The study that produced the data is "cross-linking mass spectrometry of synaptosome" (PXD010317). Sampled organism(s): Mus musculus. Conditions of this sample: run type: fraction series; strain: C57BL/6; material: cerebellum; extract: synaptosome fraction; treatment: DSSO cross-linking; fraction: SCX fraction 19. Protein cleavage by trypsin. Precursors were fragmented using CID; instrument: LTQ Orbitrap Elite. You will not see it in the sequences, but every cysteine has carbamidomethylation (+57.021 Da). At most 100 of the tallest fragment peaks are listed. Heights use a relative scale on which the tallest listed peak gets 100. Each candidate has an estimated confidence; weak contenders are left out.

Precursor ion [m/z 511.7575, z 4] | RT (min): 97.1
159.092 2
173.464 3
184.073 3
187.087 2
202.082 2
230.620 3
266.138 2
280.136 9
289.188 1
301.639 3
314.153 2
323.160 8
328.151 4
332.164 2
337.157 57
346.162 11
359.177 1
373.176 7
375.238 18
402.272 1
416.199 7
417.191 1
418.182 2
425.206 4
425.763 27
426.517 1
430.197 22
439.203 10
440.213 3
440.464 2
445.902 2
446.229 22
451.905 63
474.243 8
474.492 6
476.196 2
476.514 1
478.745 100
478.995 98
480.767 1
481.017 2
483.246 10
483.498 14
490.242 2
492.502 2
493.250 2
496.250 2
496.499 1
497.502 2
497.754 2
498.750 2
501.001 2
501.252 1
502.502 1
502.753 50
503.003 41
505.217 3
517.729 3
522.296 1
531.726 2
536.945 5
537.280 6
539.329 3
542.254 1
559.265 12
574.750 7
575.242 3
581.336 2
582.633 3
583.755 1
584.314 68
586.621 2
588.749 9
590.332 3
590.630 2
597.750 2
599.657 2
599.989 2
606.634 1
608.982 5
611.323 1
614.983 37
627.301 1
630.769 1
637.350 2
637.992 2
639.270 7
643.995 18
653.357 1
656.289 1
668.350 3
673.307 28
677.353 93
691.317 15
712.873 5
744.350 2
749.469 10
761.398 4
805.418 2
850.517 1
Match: GGSPHSPAWN(-nh3)GYTPLHIAAK
Chance of being right: 0.70
Observed mass: 2043.001 Da
Explained peaks:
ion	m/z
y12++	677.353
y11++	584.314
y12+++	451.905
b8-H2O++	337.157
y17+++	614.983
b8-H2O	673.307
y8++	425.763
b9-H2O++	430.197
y18+++	643.995
y7++	375.238
b8	691.317
y18++++ iso1	483.498
b8++	346.162
y18++++	483.246
b9++	439.203
y7	749.469
b12-H2O++	588.749
b13-H2O++	639.270
y15+++ iso1	537.280
y13++	712.873
y15+++	536.945
y14++	761.398
y16+++	582.633
y5	539.329
b3-H2O	184.073
y12-H2O++	668.350
b6-H2O	505.217
b7-H2O++	301.639
b3	202.082
b5-H2O	418.182
b12++	597.750
Imm-W	159.092
int PHSPA	490.242
y19++++ iso1	497.754
y19++++	497.502
y4	402.272
y8	850.517
y3	289.188